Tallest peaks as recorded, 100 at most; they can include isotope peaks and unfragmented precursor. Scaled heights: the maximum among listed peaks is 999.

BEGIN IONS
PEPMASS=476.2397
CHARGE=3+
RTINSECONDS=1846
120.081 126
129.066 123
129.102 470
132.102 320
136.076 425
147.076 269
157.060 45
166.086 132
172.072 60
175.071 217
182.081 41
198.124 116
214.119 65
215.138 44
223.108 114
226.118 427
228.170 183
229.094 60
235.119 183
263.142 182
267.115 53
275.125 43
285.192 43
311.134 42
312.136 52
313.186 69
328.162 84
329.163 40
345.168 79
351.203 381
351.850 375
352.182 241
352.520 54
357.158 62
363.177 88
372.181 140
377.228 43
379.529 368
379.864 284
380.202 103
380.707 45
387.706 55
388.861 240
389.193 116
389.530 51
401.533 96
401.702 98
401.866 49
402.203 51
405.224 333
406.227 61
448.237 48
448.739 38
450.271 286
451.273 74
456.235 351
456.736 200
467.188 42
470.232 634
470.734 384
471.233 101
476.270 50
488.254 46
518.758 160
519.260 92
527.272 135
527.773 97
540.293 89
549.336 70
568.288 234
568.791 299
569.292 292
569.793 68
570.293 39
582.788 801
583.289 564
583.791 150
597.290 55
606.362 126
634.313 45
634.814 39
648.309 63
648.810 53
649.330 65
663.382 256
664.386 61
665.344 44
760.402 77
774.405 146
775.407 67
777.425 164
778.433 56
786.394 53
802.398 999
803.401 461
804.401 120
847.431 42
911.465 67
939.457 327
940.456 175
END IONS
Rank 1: RTFYPHHPQML
Assignment confidence: near certain
Formula: C66H95N19O15S; Bond coverage: 8 of 10; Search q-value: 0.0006; Peptide ends: one end was not made by the enzyme; Order not fixed by the main ion series: R1-F3
Ion assignments: [(802.398, "b6"), (582.788, "b9(2+)"), (470.232, "b7(2+)"), (583.289, "b9(2+)+i"), (803.401, "b6+i"), (136.076, "immonium Y"), (470.734, "b7(2+)+i"), (405.224, "b3"), (939.457, "b7"), (132.102, "y1"), (568.288, "b4"), (263.142, "y2"), (940.456, "b7+i"), (518.758, "b8(2+)"), (583.791, "b9(2+)+2i"), (774.405, "a6"), (120.081, "immonium F"), (804.401, "b6+2i"), (471.233, "b7(2+)+2i"), (401.702, "b6(2+)"), (519.260, "b8(2+)+i"), (540.293, "a4"), (363.177, "internal HPQ"), (911.465, "a7"), (775.407, "a6+i"), (648.309, "b10(2+)"), (357.158, "internal PQM"), (406.227, "b3+i"), (597.290, "internal PHHPQ"), (648.810, "b10(2+)+i"), (402.203, "b6(2+)+i"), (488.254, "y4"), (665.344, "b5"), (377.228, "a3")]

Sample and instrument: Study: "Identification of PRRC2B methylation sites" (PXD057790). Sample source (organism): Homo sapiens. Sample conditions: strain: HEK 293T; extract: chymotrypsin digest. Digestion enzyme: chymotrypsin. Instrument = Q Exactive; fragmentation = HCD.